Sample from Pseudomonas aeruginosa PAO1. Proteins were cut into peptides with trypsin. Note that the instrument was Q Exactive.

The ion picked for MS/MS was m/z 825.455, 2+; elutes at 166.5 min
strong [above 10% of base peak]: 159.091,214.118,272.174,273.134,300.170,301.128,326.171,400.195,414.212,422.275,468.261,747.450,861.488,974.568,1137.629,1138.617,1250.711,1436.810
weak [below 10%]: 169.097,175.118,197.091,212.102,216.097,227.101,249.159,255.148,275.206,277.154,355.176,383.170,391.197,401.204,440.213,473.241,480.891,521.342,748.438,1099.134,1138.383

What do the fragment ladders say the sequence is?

From precursor m/z 825.455 and charge 2+, the neutral mass comes to 1648.895 Da.

Here is the y series, read from the C-terminus and starting from water plus a proton (19.018):
y2 275.206: +256.188 = perhaps K + K
y3 422.275: +147.069 = F
y4 521.342: +99.067 = V
y6 747.450: +226.108 = possibly E + P (order not shown)
y7 861.488: +114.038 = N
y8 974.568: +113.080 = L/I
y9 1137.629: +163.061 = Y
y10 1250.711: +113.082 = L/I
y11 1436.810: +186.099 = W
Subtract the last y ion from the whole peptide (MH+): 213.09 = possibly N + V (order not shown)

With a proton (1.007) as the starting point, the b ladder from the N-terminus reads:
b2 214.118: +213.111 = possibly G + R, or N + V (order not shown)
b3 400.195: +186.077 = W

These singly charged ions give only part of the sequence: [213.111 Da]WLYLN[226.108 Da]VF[256.188 Da]. I and L are not distinguished.

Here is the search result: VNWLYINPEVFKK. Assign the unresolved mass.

213.111: VN, 213.111 by calculation
226.108: PE, 226.095 by calculation
256.188: KK, 256.190 by calculation
The peptide's calculated mass is 1648.898 Da.

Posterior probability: 99%
Peak labels: W immonium at 159.09, b2-17 at 197.09, int(NP) at 212.10, b2 at 214.12, int(PE) at 227.10, int(LY-28) at 249.16, int(WL-28) at 272.17, int(NW-28) at 273.13, y2 at 275.21, int(LY) at 277.15, int(WL) at 300.17, int(NW) at 301.13, int(PEV) at 326.17, b3-17 at 383.17, int(YIN) at 391.20, b3 at 400.20, int(NWL) at 414.21, y3 at 422.28, int(NPEV) at 440.21, int(PEVF) at 473.24, y4 at 521.34, y6 at 747.45, y7 at 861.49, y8 at 974.57, y9 at 1137.63, y10 at 1250.71, y11 at 1436.81